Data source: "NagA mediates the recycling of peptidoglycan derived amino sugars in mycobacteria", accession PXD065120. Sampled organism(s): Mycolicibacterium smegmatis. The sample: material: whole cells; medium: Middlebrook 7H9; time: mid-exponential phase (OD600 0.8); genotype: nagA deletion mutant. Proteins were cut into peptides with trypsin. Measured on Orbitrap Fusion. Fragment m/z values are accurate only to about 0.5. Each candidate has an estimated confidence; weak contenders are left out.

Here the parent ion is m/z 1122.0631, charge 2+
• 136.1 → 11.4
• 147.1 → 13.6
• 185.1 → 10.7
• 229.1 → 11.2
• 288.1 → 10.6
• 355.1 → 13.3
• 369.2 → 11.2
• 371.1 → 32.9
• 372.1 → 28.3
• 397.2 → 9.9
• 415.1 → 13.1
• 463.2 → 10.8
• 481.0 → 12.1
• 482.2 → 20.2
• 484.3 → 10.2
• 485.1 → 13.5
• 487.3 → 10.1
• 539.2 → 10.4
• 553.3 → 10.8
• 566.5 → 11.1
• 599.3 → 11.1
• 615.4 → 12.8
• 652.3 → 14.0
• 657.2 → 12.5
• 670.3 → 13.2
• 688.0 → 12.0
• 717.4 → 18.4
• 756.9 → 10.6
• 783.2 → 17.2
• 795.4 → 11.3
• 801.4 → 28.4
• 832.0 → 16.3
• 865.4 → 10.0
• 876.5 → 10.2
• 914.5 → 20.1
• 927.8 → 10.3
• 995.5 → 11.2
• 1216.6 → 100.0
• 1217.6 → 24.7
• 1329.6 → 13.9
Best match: ATESAEVILLPGTEDQEVWR - 0.90
Modified residues: none
Error: -0.0 ppm
Bonds covered: 4 of 19
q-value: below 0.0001
Observed mass: 2242.112 Da
Peak labels:
* 717.4 = y5
* 1216.6 = y10
* 1329.6 = y11
* 801.4 = b8
* 914.5 = b9
* 371.1 = b4-H2O
* 670.3 = b7-H2O
* 1217.6 = y10 13C